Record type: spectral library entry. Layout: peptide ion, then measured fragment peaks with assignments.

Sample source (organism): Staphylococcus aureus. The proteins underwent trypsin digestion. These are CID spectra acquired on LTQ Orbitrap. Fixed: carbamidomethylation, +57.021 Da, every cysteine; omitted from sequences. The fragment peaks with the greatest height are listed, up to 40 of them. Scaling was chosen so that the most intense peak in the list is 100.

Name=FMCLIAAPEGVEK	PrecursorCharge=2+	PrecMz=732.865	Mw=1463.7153
|m/z|Int.|label|
|:---|:---|:---|
|800.415|100|y8|
|658.341|72|y6|
|665.315|47|b5|
|807.389|47|b7|
|913.499|41|y9|
|777.389|18||
|711.368|18|y7-18|
|715.063|16||
|1026.582|14|y10|
|593.811|14|y11^2|
|552.231|14|b4|
|439.147|13|b3|
|690.357|10||
|723.773|10||
|637.320|9|a5|
|351.051|9||
|432.246|9|y4|
|1189.573|8|b11|
|1186.612|8|y11|
|715.263|7||
|623.269|7||
|711.232|7||
|714.766|6||
|755.886|6||
|755.384|6||
|447.257|6||
|708.357|6||
|1182.409|5||
|723.853|5|p-18^2|
|779.392|5|a7|
|691.334|5||
|583.272|5||
|369.061|4||
|601.282|4||
|521.057|4||
|461.223|4||
|715.340|4||
|633.336|4||
|438.002|4||
|686.348|3||
Reliability: firm